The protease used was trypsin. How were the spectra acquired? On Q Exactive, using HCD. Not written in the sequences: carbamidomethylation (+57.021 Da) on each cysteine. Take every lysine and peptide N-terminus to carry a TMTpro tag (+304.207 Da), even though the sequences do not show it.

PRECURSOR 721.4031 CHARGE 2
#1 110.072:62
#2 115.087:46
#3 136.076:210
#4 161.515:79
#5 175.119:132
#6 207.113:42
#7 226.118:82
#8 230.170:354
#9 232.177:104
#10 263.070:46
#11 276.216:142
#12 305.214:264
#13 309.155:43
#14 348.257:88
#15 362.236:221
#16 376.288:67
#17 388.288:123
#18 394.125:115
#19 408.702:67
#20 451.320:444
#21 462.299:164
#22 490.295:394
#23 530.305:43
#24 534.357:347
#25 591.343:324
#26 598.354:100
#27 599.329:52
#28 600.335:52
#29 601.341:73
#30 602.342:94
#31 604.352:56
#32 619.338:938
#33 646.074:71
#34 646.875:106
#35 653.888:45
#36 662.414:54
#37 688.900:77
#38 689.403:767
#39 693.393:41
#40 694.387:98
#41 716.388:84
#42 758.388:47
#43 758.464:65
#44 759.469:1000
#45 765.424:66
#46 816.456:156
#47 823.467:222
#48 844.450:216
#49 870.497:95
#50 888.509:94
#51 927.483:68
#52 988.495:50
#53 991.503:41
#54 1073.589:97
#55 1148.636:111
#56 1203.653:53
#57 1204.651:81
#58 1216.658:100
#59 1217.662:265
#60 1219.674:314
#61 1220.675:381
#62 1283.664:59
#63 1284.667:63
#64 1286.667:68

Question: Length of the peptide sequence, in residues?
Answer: A total of 7 residues.

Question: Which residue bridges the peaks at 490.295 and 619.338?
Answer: The gap comes to 129.043. The residue that fits is glutamate (E), residue mass 129.043.

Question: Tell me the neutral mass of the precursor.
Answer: Multiplying (m/z − 1.00728) by 2 gives a neutral mass of 1440.792 Da.

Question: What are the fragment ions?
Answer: 451.320 = y1 +K, 598.354 = y2 +M[Oxidation], 823.467 = y4 +PQ, 362.236 = b1 +G, 490.295 = b2 +Q, 619.338 = b3 +E, 716.388 = b4 +P, 844.450 = b5 +Q, 534.357 = y2-CH4SO, 662.414 = y3-CH4SO, 759.469 = y4-CH4SO, 888.509 = y5-CH4SO, 927.483 = b6-CH4SO, 462.299 = a2, 591.343 = a3, 816.456 = a5, 689.403 = precursor-CH4SO++, 305.214 = cleaved tag

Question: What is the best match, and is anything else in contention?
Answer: GQEPQM[Oxidation]K
ID confidence: secure, 99%